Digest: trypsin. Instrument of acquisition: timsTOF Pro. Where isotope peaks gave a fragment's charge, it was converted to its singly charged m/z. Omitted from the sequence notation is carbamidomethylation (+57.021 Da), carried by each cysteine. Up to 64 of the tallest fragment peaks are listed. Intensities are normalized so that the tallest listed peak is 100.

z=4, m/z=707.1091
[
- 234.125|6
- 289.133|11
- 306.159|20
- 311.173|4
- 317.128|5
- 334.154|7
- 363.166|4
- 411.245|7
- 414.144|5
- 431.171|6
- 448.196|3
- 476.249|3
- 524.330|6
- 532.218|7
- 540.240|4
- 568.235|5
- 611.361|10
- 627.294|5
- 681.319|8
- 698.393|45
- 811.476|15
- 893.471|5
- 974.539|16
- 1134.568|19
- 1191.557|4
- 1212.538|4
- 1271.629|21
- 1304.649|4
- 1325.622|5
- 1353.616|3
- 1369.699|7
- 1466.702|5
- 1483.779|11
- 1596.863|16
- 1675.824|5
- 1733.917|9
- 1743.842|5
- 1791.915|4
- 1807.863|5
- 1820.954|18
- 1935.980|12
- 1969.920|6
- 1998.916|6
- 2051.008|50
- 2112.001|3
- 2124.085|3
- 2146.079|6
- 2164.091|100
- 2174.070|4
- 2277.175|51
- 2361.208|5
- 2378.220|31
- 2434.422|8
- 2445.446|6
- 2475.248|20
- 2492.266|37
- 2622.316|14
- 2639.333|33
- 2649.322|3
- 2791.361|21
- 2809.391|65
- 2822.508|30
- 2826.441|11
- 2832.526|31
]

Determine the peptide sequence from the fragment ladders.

Precursor m/z = 707.1091, charge = 4+, neutral mass = 2824.407 Da.

y series, read from the C-terminus, starting from water plus a proton (19.018):
y? 411.245: +392.227 = an open gap
y? 524.330: +113.085 = L/I
y? 611.361: +87.031 = S
y? 698.393: +87.032 = S
y? 811.476: +113.083 = L/I
y? 974.539: +163.063 = Y
y? 1134.568: +160.029 = C(+57.02)
y? 1271.629: +137.061 = H
y? 1483.779: +212.150 = a gap (could be L/I + V, in either order)
y? 1596.863: +113.084 = L/I
y? 1733.917: +137.054 = H
y? 1820.954: +87.037 = S
y? 1935.980: +115.026 = D
y? 2051.008: +115.028 = D
y? 2164.091: +113.083 = L/I
y? 2277.175: +113.084 = L/I
y? 2378.220: +101.045 = T
y? 2492.266: +114.046 = N
y? 2639.333: +147.067 = F
From the end of the y ladder to the whole peptide (MH+): 186.08 = W

b ions in order from the N-terminus, measured from a proton (1.007):
b2 334.154: +333.147 = a gap (could be F + W, in either order)
b3 448.196: +114.042 = N

These singly charged ions give only part of the sequence: WFNTLLDDSHL(212.150 Da)HCYLSSL(392.227 Da). Read L as L or I.

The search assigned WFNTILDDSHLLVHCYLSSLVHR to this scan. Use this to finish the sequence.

LV weighs 212.152, for the gap of 212.150.
VHR weighs 392.228, for the gap of 392.227.
Total: 2824.412 Da calculated, 2824.407 Da from the precursor.

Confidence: confident
Assigned peaks: 306.159 is a2, 334.154 is b2, 363.166 is int(FNT), 411.245 is y3, 431.171 is b3-NH3, 448.196 is b3, 476.249 is int(FNTI), 524.330 is y4, 532.218 is b4-NH3, 611.361 is y5, 698.393 is y6, 811.476 is y7, 974.539 is y8, 1134.568 is y9, 1212.538 is b10-NH3, 1271.629 is y10, 1325.622 is b11-NH3, 1483.779 is y12, 1596.863 is y13, 1733.917 is y14, 1820.954 is y15, 1935.980 is y16, 2051.008 is y17, 2146.079 is y18-H2O, 2164.091 is y18, 2277.175 is y19, 2361.208 is y20-NH3, 2378.220 is y20, 2475.248 is y21-NH3, 2492.266 is y21, 2622.316 is y22-NH3, 2639.333 is y22